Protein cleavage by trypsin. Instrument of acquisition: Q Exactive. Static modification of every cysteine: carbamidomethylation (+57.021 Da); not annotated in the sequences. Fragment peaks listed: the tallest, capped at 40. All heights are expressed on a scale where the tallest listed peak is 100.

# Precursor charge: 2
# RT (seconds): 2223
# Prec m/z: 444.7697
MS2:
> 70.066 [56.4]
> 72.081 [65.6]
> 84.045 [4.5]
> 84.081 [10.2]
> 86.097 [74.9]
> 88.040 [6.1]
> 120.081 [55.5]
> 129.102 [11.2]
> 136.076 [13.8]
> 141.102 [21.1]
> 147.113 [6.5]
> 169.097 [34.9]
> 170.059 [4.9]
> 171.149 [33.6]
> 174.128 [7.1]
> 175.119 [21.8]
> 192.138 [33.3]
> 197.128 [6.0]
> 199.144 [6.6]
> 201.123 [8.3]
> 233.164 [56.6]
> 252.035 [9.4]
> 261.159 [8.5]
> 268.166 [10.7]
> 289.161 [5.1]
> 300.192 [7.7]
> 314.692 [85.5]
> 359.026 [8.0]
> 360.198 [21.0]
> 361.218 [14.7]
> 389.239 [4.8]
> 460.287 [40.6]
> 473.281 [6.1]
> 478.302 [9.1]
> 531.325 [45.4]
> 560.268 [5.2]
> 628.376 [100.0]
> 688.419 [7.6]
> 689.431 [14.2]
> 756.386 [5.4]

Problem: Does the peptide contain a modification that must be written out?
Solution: No.

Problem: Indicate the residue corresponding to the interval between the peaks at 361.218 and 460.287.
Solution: Observed 99.069, residue mass 99.068, matched to valine (V).

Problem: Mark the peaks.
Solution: 175.119 [y1] | 361.218 [y3] | 460.287 [y4] | 531.325 [y5] | 628.376 [y6] | 314.692 [y6 2+] | 261.159 [b2] | 233.164 [a2] | 141.102 [PA-CO internal] | 169.097 [PA internal] | 171.149 [VV-CO internal] | 199.144 [VV internal] | 268.166 [PAV internal] | 70.066 [immonium P] | 72.081 [immonium V] | 86.097 [immonium L/I] | 120.081 [immonium F]

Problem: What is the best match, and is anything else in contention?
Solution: FLPAVVSR 99%

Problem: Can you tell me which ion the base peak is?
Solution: The m/z 628.376 peak is y6, meaning the last 6 residues (PAVVSR), charge 1+.

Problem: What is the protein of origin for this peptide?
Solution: Uncharacterized protein (RAM_17480, A0A9R0NWK5), residues 72 to 79.

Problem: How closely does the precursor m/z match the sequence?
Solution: By calculation the m/z is 444.7687, which means an error of +2.2 ppm.

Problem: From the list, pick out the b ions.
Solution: b2.